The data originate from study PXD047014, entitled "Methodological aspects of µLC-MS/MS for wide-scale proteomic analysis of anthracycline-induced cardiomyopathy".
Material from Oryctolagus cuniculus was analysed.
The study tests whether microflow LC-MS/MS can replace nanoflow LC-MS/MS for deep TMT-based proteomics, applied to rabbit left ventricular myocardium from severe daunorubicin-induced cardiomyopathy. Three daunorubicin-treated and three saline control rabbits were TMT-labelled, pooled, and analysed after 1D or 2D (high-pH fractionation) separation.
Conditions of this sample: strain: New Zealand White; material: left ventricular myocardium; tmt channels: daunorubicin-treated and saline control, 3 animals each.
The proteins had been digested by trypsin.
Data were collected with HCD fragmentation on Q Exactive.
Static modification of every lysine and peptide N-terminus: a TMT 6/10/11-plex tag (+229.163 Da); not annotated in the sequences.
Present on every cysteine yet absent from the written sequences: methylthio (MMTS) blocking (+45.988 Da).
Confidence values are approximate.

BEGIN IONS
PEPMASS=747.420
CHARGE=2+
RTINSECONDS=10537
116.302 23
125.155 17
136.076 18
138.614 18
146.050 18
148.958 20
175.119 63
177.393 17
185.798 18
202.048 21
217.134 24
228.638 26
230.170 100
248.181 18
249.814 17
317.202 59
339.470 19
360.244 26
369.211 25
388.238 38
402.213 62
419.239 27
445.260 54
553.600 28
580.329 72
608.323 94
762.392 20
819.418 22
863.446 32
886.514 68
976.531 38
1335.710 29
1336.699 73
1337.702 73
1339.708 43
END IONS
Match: SAGYPGTLVPFR [0.99]
Molecular formula: C67[13C]4H109N16[15N]O18
Theoretical neutral mass: 1492.8241 Da
Species: Oryctolagus cuniculus
Labelled peaks: 136.076 [imm(Y)], 175.119 [y1], 230.170 [tag ion], 317.202 [b1], 360.244 [a2], 369.211 [int. PGTL], 388.238 [b2], 402.213 [y3-NH3], 419.239 [y3], 445.260 [b3], 580.329 [a4], 608.323 [b4], 762.392 [b6], 863.446 [b7], 886.514 [y8], 976.531 [b8]